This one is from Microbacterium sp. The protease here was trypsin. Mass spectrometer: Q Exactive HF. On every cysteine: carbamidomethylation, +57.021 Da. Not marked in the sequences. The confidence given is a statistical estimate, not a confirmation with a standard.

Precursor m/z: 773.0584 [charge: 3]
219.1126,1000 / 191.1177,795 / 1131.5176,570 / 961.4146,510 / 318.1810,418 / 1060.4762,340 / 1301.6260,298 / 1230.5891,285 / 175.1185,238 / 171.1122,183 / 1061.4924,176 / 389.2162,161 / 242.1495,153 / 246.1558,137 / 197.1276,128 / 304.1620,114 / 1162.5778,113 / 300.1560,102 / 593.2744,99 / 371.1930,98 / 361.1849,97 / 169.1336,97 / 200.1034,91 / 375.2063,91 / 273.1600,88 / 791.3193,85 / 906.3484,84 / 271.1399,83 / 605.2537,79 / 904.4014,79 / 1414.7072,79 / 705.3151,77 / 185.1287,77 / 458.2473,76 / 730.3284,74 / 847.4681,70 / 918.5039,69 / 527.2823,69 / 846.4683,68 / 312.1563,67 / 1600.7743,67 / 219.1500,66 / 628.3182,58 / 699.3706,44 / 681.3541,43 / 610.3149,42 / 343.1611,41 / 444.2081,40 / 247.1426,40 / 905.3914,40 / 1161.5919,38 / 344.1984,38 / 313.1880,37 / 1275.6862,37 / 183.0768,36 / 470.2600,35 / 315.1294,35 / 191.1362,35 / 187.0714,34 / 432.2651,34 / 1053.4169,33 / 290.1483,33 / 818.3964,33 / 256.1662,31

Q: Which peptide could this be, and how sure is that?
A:
  AFVAATGVDALAVAVGSSHAMTDR, firm

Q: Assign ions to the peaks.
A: int(VA) (171.1122) | y1 (175.1185) | int(AL) (185.1287) | int(DA) (187.0714) | a2 (191.1177) | b2 (219.1126) | int(FV-CO) (219.1500) | int(VAA) (242.1495) | int(FV) (247.1426) | int(ALA) (256.1662) | y2 (290.1483) | int(DAL) (300.1560) | b3 (318.1810) | int(GVDA) (343.1611) | int(DALA) (371.1930) | b4 (389.2162) | y5 (593.2744) | y6 (730.3284) | y8 (904.4014) | y9 (961.4146) | y10 (1060.4762) | y11 (1131.5176) | y12 (1230.5891) | y13 (1301.6260) | y14 (1414.7072) | y16 (1600.7743)

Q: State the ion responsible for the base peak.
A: The ion observed at m/z 219.1126 is b2. It represents the first 2 residues (AF), charge 1+.

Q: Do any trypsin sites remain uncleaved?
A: No.

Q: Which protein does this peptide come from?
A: Class II fructose-bisphosphate aldolase (NMQ05_00595, A0ACD4B6E3, Microbacterium maritypicum), residues 159 to 182; the same sequence is also encoded elsewhere (other genes: 1).

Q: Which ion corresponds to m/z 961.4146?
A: m/z 961.4146 is labelled y9, which refers to the last 9 residues (GSSHAMTDR), charge 1+.